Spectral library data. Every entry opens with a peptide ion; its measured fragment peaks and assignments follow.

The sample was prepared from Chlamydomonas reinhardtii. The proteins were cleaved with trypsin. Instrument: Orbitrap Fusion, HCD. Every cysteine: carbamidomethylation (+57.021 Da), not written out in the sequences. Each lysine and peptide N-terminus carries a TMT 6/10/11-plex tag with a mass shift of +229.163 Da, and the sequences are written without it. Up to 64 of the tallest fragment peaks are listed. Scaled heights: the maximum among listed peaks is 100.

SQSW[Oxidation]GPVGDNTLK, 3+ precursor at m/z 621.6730
(468.308,100)
(376.276,84) "y1"
(489.360,61) "y2"
(819.440,51)
(876.500,46) "y6"
(516.816,44)
(557.388,42)
(791.390,40) "b5"
(649.327,39)
(532.294,39) "b3"
(748.398,36)
(387.193,34)
(230.171,30) "intact tag"
(773.375,27) "b5-H2O"
(590.412,27) "y3"
(481.298,25)
(446.786,24)
(704.456,22) "y4"
(859.476,22) "y6-NH3"
(969.503,20) "b7-H2O"
(941.505,19)
(445.261,19) "b2"
(562.294,18)
(734.364,17) "b4"
(568.784,17)
(471.256,15)
(403.271,14)
(169.133,14)
(657.358,13) "y10-H2O 2+"
(1141.548,12) "b9-H2O"
(359.198,12)
(858.491,10) "y6-H2O"
(292.156,10)
(406.204,10)
(504.307,10)
(589.310,10)
(432.788,9)
(959.520,9) "a7"
(173.464,9)
(687.432,9)
(802.450,9) "y5-NH3"
(459.301,8)
(594.013,8)
(987.510,8) "b7"
(185.072,8)
(378.188,8)
(559.779,8)
(514.279,8) "b3-H2O"
(1072.631,8) "y8"
(767.359,7)
(294.219,7)
(175.120,7)
(367.749,7)
(242.093,7)
(1026.529,7) "b8-H2O"
(173.483,7)
(373.196,7)
(718.458,7)
(890.440,7)
(549.319,7)
(1087.614,7)
(544.365,6)
(716.363,6) "b4-H2O"
(567.340,6)
Match probability: 0.90